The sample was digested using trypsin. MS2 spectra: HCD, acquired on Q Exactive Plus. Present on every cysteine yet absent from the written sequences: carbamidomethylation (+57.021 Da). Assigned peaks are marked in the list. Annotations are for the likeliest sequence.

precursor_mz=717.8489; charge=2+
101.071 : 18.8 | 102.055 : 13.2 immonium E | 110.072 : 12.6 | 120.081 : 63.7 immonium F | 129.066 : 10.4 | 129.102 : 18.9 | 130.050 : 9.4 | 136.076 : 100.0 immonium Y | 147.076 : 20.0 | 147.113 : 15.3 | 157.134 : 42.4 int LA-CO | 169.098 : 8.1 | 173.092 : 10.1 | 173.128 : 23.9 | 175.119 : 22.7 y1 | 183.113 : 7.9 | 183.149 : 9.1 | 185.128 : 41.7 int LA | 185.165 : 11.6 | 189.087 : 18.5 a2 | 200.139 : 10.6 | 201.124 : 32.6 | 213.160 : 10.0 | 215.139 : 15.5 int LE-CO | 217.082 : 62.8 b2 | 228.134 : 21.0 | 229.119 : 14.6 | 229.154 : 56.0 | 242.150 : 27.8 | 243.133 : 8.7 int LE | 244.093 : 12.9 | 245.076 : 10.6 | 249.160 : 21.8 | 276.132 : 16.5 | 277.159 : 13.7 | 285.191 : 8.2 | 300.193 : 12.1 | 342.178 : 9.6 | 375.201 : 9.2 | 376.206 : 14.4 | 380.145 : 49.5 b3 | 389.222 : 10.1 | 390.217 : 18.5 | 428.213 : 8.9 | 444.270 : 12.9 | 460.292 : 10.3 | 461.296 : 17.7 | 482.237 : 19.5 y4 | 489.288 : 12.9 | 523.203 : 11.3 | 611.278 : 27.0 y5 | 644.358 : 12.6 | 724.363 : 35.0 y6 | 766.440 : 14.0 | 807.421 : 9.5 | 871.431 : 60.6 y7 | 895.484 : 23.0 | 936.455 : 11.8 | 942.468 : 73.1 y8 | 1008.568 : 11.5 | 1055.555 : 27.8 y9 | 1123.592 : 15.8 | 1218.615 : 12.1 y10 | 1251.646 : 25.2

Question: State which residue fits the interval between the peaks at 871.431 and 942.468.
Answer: Between the peaks lies a gap of 71.037, matching alanine (A), for which the residue mass is 71.037.

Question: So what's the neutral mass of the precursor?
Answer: 1433.683 Da, where the mass equals 2 times (m/z − 1.00728).

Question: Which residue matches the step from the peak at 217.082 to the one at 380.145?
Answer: A difference of 163.063 is observed; it matches tyrosine (Y), residue mass 163.063.

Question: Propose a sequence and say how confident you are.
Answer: SEYLAFLESGYR
Reliability: near certain, 99%
Could also be: -

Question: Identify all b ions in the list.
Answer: b2 and b3.

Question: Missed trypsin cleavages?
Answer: No.

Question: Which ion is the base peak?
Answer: At m/z 136.076 the ion is immonium Y, which denotes the immonium ion of tyrosine.

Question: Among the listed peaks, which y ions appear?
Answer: y1, y4, y5, y6, y7, y8, y9 and y10.